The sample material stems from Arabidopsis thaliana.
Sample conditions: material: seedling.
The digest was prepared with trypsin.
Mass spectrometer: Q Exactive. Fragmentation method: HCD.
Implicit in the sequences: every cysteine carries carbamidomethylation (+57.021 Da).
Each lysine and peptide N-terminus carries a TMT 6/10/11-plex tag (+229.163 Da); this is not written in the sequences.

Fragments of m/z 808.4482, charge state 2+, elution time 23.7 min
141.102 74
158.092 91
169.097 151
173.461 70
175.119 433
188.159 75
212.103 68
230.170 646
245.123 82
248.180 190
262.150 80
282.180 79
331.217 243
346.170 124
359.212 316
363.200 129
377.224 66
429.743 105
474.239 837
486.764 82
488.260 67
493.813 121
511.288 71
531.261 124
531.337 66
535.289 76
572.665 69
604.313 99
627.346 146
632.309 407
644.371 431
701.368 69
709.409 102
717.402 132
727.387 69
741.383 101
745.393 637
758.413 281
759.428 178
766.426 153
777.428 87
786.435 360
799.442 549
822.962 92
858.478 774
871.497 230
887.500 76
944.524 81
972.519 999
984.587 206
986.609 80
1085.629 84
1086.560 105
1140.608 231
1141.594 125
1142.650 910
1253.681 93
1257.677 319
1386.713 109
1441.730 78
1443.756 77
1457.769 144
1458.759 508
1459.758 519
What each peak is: y1 +R = 175.119; y2 +S = 262.150; y3 +T = 363.200; y6 +PAI = 644.371; y7 +N = 758.413; y8 +L = 871.497; y9 +L = 984.587; y10 +T = 1085.629; y11 +G = 1142.650; y12 +D = 1257.677; b1 +E = 359.212; b2 +D = 474.239; b3 +G = 531.261; b4 +T = 632.309; b5 +L = 745.393; b6 +L = 858.478; b7 +N = 972.519; b9 +PA = 1140.608; b10 +I = 1253.681; y1-NH3 = 158.092; y2-NH3 = 245.123; y3-NH3 = 346.170; y6-NH3 = 627.346; y7-NH3 = 741.383; b5-H2O = 727.387; a1 = 331.217; a4 = 604.313; a5 = 717.402; a7 = 944.524; precursor-H2O²⁺ = 799.442; int. PA-CO = 141.102; int. PA = 169.097; int. NP = 212.103; int. PAI = 282.180; cleaved tag = 230.170
First choice: EDGTLLNPAITSR [0.99]
Modified residues: only the fixed ones | Elemental formula: C66[13C]4H119N18[15N]O24 | Calculated monoisotopic mass: 1614.8780 Da | Error: +2.4 ppm | Matched intensity: 72% | Backbone bonds with an ion: 11 of 12 | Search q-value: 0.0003 | Neutral mass: 1614.882 Da